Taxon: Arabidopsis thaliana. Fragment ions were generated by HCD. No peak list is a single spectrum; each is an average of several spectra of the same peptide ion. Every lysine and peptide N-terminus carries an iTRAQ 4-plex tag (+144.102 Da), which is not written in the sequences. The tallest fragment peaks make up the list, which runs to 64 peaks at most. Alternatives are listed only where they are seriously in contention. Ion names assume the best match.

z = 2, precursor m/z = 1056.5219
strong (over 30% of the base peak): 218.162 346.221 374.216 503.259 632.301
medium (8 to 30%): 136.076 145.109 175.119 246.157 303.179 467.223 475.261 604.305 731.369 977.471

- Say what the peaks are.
  136.076  immonium Y
145.109  cleaved tag
175.119  y1
218.162  a1
246.157  b1
303.179  b2
346.221  a3
374.216  b3
467.223  y3
475.261  a4
503.259  b4
604.305  a5
632.301  b5
731.369  b6
977.471  y8

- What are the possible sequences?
  TGAEEVYQLGPLNEYER (99%)

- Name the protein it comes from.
  Malate dehydrogenase 2, peroxisomal (PMDH2, Q9ZP05), residues 315 to 331.

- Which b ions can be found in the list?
  b1, b2, b3, b4, b5 and b6.